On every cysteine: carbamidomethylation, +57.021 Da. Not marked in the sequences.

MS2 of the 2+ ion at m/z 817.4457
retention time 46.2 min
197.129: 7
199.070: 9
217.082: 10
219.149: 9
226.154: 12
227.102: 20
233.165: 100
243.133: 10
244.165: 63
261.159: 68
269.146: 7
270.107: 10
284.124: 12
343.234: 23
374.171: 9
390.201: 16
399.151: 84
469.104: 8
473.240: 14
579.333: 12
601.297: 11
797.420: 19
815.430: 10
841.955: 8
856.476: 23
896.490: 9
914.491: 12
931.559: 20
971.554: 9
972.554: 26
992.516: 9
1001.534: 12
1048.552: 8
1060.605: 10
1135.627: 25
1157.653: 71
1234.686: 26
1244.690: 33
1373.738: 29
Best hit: FLESPEFVQTIVPK
Assignment confidence: confident, 99%
Mods: none; Monoisotopic mass: 1632.8763 Da; Mass error: +0.3 ppm; Share of listed intensity explained: 63%; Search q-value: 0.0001; Source protein: KH RNA-binding domain-containing protein (CTHT_0029580, G0S8E3); Residues: 727-740; Residues the ladder does not order: F1-L2, F7-I11, P13-K14
Annotation: 197.129 int. VP, 199.070 int. ES-H2O, 217.082 int. ES, 226.154 y2-H2O, 227.102 int. PE, 233.165 a2, 243.133 int. LE, 244.165 y2, 261.159 b2, 343.234 y3, 374.171 int. PEF, 390.201 b3, 473.240 int. PEFV, 579.333 y10++, 601.297 int. PEFVQ, 931.559 y8, 1060.605 y9, 1157.653 y10, 1244.690 y11, 1373.738 y12

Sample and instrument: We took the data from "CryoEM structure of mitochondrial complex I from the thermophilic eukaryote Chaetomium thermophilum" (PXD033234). The sample comes from Thermochaetoides thermophila. Sample details: material: purified mitochondrial complex I. Digestion protease: trypsin. Data were collected with HCD fragmentation on Orbitrap Fusion Lumos.